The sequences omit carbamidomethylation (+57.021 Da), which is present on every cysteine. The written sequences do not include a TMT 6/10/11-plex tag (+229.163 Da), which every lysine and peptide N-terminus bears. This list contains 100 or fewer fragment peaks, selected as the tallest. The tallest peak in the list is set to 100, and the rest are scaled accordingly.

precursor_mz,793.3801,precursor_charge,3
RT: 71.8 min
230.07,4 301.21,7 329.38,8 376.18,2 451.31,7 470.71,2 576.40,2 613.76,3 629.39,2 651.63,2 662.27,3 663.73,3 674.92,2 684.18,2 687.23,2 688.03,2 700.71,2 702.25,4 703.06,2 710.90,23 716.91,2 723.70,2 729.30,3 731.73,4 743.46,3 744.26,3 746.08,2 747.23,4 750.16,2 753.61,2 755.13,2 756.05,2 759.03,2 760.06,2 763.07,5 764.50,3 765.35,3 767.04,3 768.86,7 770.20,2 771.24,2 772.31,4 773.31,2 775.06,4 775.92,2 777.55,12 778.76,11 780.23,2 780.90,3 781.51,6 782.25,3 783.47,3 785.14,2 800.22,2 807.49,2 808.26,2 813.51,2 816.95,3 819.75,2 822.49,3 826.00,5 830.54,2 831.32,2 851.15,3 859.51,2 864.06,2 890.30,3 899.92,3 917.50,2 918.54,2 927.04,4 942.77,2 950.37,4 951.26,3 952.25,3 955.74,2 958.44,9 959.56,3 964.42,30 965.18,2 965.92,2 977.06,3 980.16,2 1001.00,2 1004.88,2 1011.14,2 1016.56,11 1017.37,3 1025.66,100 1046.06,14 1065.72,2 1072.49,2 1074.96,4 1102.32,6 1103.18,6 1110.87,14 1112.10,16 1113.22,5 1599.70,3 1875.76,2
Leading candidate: VPTSNTEGGWSCSLAEYIR + a sodium ion in place of a proton (+21.982 Da) (site open) (probable, 90%)
Observed mass: 2377.118 Da
Matched peaks:
451.31,y3
826.00,y14²⁺
977.06,y17²⁺
1025.66,y18²⁺
329.38,b1
899.92,b15²⁺
964.42,b16²⁺
1046.06,b17²⁺
816.95,y14-H2O²⁺
1016.56,y18-H2O²⁺
301.21,a1

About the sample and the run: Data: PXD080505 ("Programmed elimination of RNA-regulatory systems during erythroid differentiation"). The study's record names Homo sapiens and Mus musculus. Recorded for this sample: material: sorted blood reticulocytes; method: TMT multiplexed, SPS-MS3 with FAIMS; fraction: BPRP fraction 07. The proteins underwent trypsin digestion. Fragmentation | CID. Fragment tolerance: 0.5 m/z.